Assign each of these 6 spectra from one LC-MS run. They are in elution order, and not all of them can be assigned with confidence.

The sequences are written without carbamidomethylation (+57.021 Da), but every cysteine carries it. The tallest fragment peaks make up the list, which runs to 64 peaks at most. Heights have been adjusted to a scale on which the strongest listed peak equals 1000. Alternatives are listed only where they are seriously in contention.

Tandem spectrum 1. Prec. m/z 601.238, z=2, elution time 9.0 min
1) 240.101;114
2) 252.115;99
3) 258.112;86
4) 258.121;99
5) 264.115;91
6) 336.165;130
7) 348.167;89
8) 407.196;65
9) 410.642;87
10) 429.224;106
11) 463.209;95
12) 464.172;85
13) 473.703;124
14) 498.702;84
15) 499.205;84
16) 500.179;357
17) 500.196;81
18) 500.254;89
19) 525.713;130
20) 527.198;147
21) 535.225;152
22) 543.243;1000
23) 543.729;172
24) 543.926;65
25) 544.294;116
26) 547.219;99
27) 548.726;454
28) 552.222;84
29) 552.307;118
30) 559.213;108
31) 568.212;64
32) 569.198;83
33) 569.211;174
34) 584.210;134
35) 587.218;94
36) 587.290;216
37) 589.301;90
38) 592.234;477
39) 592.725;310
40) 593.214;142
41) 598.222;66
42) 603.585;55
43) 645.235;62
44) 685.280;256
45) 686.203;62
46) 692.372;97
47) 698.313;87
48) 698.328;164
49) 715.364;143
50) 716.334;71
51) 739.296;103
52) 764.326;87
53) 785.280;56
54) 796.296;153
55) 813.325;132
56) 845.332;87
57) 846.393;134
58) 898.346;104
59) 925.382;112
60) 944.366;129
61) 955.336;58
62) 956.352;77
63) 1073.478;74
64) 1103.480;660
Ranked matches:
* QEMQSAGS[Phospho]QR - 99%
Modifications: phosphorylation on S8
Chemical formula: C42H73N16O21PS
Bond coverage: 3 of 9
Protein's organism: Homo sapiens
Order not shown by the fragments: Q1-E2, Q4-A6, G7-R10
Interpreted peaks:
1) 240.101;114 (b2-H2O+)
2) 252.115;99 (n/a)
3) 258.112;86 (b2+)
4) 258.121;99 (n/a)
5) 264.115;91 (n/a)
6) 336.165;130 (n/a)
7) 348.167;89 (n/a)
8) 407.196;65 (n/a)
9) 410.642;87 (n/a)
10) 429.224;106 (y4-H3PO4+)
11) 463.209;95 (n/a)
12) 464.172;85 (y8-NH3++)
13) 473.703;124 (n/a)
14) 498.702;84 (n/a)
15) 499.205;84 (b4-H2O+)
16) 500.179;357 (b4-NH3+)
17) 500.196;81 (n/a)
18) 500.254;89 (y5-H3PO4+)
19) 525.713;130 (n/a)
20) 527.198;147 (y4+)
21) 535.225;152 (n/a)
22) 543.243;1000 (n/a)
23) 543.729;172 (n/a)
24) 543.926;65 (n/a)
25) 544.294;116 (n/a)
26) 547.219;99 (n/a)
27) 548.726;454 (n/a)
28) 552.222;84 (n/a)
29) 552.307;118 (n/a)
30) 559.213;108 (n/a)
31) 568.212;64 (n/a)
32) 569.198;83 (n/a)
33) 569.211;174 (n/a)
34) 584.210;134 (n/a)
35) 587.218;94 (b5-NH3+)
36) 587.290;216 (y6-H3PO4+)
37) 589.301;90 (n/a)
38) 592.234;477 (parent-H2O++)
39) 592.725;310 (parent-NH3++)
40) 593.214;142 (n/a)
41) 598.222;66 (n/a)
42) 603.585;55 (n/a)
43) 645.235;62 (n/a)
44) 685.280;256 (n/a)
45) 686.203;62 (n/a)
46) 692.372;97 (n/a)
47) 698.313;87 (n/a)
48) 698.328;164 (n/a)
49) 715.364;143 (n/a)
50) 716.334;71 (n/a)
51) 739.296;103 (n/a)
52) 764.326;87 (n/a)
53) 785.280;56 (n/a)
54) 796.296;153 (y7-NH3+)
55) 813.325;132 (y7+)
56) 845.332;87 (n/a)
57) 846.393;134 (y8-H3PO4+)
58) 898.346;104 (n/a)
59) 925.382;112 (n/a)
60) 944.366;129 (y8+)
61) 955.336;58 (n/a)
62) 956.352;77 (n/a)
63) 1073.478;74 (n/a)
64) 1103.480;660 (n/a)

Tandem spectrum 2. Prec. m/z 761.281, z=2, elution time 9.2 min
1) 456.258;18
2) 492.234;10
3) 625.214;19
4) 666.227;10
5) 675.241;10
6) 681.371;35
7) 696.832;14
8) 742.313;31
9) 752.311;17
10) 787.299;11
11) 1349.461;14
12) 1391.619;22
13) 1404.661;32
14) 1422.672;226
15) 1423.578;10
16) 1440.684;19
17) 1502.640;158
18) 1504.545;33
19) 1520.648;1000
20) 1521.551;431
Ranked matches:
* TATHTCDY[Phospho]AGCGK - 55%
* something else - 45%
Interpreted peaks:
1) 456.258;18 (n/a)
2) 492.234;10 (n/a)
3) 625.214;19 (n/a)
4) 666.227;10 (y11-H2O++)
5) 675.241;10 (y11++)
6) 681.371;35 (n/a)
7) 696.832;14 (n/a)
8) 742.313;31 (n/a)
9) 752.311;17 (n/a)
10) 787.299;11 (b7+)
11) 1349.461;14 (y11+)
12) 1391.619;22 (n/a)
13) 1404.661;32 (n/a)
14) 1422.672;226 (n/a)
15) 1423.578;10 (n/a)
16) 1440.684;19 (n/a)
17) 1502.640;158 (n/a)
18) 1504.545;33 (n/a)
19) 1520.648;1000 (n/a)
20) 1521.551;431 (parent+)

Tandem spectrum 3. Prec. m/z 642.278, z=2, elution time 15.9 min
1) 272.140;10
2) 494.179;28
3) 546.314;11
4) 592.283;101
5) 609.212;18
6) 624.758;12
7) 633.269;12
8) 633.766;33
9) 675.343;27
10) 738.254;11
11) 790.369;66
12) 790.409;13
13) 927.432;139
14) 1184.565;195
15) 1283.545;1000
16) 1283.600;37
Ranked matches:
* Y[Phospho]LHDESGLNR - 90%
Modifications: phosphorylation on Y1
Chemical formula: C51H79N16O21P
Bond coverage: 4 of 9
Protein's organism: Homo sapiens
Order not shown by the fragments: Y1-L2, S6-R10
Interpreted peaks:
1) 272.140;10 (y2-NH3+)
2) 494.179;28 (b3+)
3) 546.314;11 (n/a)
4) 592.283;101 (n/a)
5) 609.212;18 (b4+)
6) 624.758;12 (n/a)
7) 633.269;12 (parent-H2O++)
8) 633.766;33 (parent-NH3++)
9) 675.343;27 (y6+)
10) 738.254;11 (b5+)
11) 790.369;66 (y7+)
12) 790.409;13 (n/a)
13) 927.432;139 (y8+)
14) 1184.565;195 (n/a)
15) 1283.545;1000 (parent+)
16) 1283.600;37 (n/a)

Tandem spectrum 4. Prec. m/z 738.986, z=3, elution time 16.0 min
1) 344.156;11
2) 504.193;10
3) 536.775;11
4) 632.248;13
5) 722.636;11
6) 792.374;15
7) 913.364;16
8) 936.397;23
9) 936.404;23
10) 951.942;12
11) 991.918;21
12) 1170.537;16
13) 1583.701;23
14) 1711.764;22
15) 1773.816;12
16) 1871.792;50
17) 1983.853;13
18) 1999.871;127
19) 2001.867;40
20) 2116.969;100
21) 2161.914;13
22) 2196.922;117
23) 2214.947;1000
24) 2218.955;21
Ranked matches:
* SQQCQGNELTRPSASS[Phospho]QEK - 30%
* SQQCQGNELTRPSAS[Phospho]SQEK - 30%
* SQQCQGNELTRPS[Phospho]ASSQEK - 25%
Too few site-determining ions to place the modification firmly.
Protein's organism: Homo sapiens
Interpreted peaks, taking the likeliest candidate:
1) 344.156;11 (b3+)
2) 504.193;10 (b4+)
3) 536.775;11 (y10-H3PO4++)
4) 632.248;13 (b5+)
5) 722.636;11 (n/a)
6) 792.374;15 (n/a)
7) 913.364;16 (y8+)
8) 936.397;23 (n/a)
9) 936.404;23 (y16++)
10) 951.942;12 (n/a)
11) 991.918;21 (y17-NH3++)
12) 1170.537;16 (y10+)
13) 1583.701;23 (y14+)
14) 1711.764;22 (y15+)
15) 1773.816;12 (y16-H3PO4+)
16) 1871.792;50 (y16+)
17) 1983.853;13 (n/a)
18) 1999.871;127 (y17+)
19) 2001.867;40 (n/a)
20) 2116.969;100 (n/a)
21) 2161.914;13 (n/a)
22) 2196.922;117 (n/a)
23) 2214.947;1000 (parent+)
24) 2218.955;21 (n/a)

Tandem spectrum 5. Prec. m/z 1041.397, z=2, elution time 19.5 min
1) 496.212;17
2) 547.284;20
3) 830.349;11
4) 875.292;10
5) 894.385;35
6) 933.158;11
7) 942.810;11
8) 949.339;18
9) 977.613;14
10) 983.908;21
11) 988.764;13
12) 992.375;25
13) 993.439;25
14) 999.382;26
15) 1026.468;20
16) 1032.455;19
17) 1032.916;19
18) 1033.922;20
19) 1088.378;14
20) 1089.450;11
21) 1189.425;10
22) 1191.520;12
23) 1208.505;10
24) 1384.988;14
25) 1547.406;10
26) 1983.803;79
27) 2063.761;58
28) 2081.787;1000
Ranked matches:
* SHSPSS[Phospho]PDPDTPS[Phospho]PVGDSR - 25%
* SHSPSS[Phospho]PDPDTPSPVGDS[Phospho]R - 15%
* something else - 60%
Too few site-determining ions to place the modification firmly.
Interpreted peaks, taking the likeliest candidate:
1) 496.212;17 (b5+)
2) 547.284;20 (n/a)
3) 830.349;11 (n/a)
4) 875.292;10 (b8+)
5) 894.385;35 (y8+)
6) 933.158;11 (n/a)
7) 942.810;11 (n/a)
8) 949.339;18 (n/a)
9) 977.613;14 (n/a)
10) 983.908;21 (n/a)
11) 988.764;13 (n/a)
12) 992.375;25 (n/a)
13) 993.439;25 (n/a)
14) 999.382;26 (n/a)
15) 1026.468;20 (n/a)
16) 1032.455;19 (n/a)
17) 1032.916;19 (n/a)
18) 1033.922;20 (n/a)
19) 1088.378;14 (n/a)
20) 1089.450;11 (n/a)
21) 1189.425;10 (n/a)
22) 1191.520;12 (n/a)
23) 1208.505;10 (n/a)
24) 1384.988;14 (n/a)
25) 1547.406;10 (n/a)
26) 1983.803;79 (n/a)
27) 2063.761;58 (n/a)
28) 2081.787;1000 (parent+)

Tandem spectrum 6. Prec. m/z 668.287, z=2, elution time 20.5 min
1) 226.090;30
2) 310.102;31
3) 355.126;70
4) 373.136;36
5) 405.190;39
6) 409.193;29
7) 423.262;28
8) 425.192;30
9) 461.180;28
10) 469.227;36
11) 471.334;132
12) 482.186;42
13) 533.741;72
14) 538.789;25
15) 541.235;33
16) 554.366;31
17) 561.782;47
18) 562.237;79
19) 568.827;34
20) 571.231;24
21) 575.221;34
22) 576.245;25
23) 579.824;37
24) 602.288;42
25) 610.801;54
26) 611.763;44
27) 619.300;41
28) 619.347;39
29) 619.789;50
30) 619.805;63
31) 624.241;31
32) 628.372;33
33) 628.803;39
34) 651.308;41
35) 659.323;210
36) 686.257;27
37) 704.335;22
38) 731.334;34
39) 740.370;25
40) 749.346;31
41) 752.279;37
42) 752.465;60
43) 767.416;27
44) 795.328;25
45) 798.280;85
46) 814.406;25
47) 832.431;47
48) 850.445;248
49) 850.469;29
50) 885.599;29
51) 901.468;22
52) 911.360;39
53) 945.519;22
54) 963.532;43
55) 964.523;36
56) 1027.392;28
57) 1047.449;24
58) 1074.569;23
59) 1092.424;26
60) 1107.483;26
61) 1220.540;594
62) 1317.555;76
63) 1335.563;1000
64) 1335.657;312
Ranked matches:
* DPGRDY[Phospho]ELYK - 95%
Modifications: phosphorylation on Y6
Chemical formula: C56H83N14O22P
Bond coverage: 5 of 9
Protein's organism: Homo sapiens
Order not shown by the fragments: R4-D5, Y6-E7, L8-K10
Interpreted peaks:
1) 226.090;30 (n/a)
2) 310.102;31 (n/a)
3) 355.126;70 (n/a)
4) 373.136;36 (n/a)
5) 405.190;39 (n/a)
6) 409.193;29 (n/a)
7) 423.262;28 (y3+)
8) 425.192;30 (n/a)
9) 461.180;28 (n/a)
10) 469.227;36 (n/a)
11) 471.334;132 (n/a)
12) 482.186;42 (n/a)
13) 533.741;72 (y7++)
14) 538.789;25 (n/a)
15) 541.235;33 (b5+)
16) 554.366;31 (n/a)
17) 561.782;47 (n/a)
18) 562.237;79 (y8++)
19) 568.827;34 (n/a)
20) 571.231;24 (n/a)
21) 575.221;34 (n/a)
22) 576.245;25 (n/a)
23) 579.824;37 (n/a)
24) 602.288;42 (n/a)
25) 610.801;54 (n/a)
26) 611.763;44 (n/a)
27) 619.300;41 (parent-H3PO4++)
28) 619.347;39 (n/a)
29) 619.789;50 (n/a)
30) 619.805;63 (parent-H3PO4++ isotope)
31) 624.241;31 (n/a)
32) 628.372;33 (n/a)
33) 628.803;39 (n/a)
34) 651.308;41 (n/a)
35) 659.323;210 (n/a)
36) 686.257;27 (n/a)
37) 704.335;22 (n/a)
38) 731.334;34 (n/a)
39) 740.370;25 (n/a)
40) 749.346;31 (n/a)
41) 752.279;37 (n/a)
42) 752.465;60 (n/a)
43) 767.416;27 (n/a)
44) 795.328;25 (y5+)
45) 798.280;85 (n/a)
46) 814.406;25 (n/a)
47) 832.431;47 (n/a)
48) 850.445;248 (n/a)
49) 850.469;29 (n/a)
50) 885.599;29 (n/a)
51) 901.468;22 (n/a)
52) 911.360;39 (n/a)
53) 945.519;22 (n/a)
54) 963.532;43 (n/a)
55) 964.523;36 (n/a)
56) 1027.392;28 (n/a)
57) 1047.449;24 (n/a)
58) 1074.569;23 (n/a)
59) 1092.424;26 (n/a)
60) 1107.483;26 (n/a)
61) 1220.540;594 (y9+)
62) 1317.555;76 (n/a)
63) 1335.563;1000 (parent+)
64) 1335.657;312 (n/a)

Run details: The sample analysed here came from Homo sapiens. Lysate digested with EasyPep Mini kit; phosphopeptides enriched with High-Select TiO2 kit; LC-MS/MS. Conditions of this sample: strain: HEK293T; material: cell lysate; extract: TiO2 phosphopeptide enrichment. The protein sample was treated with trypsin for digestion.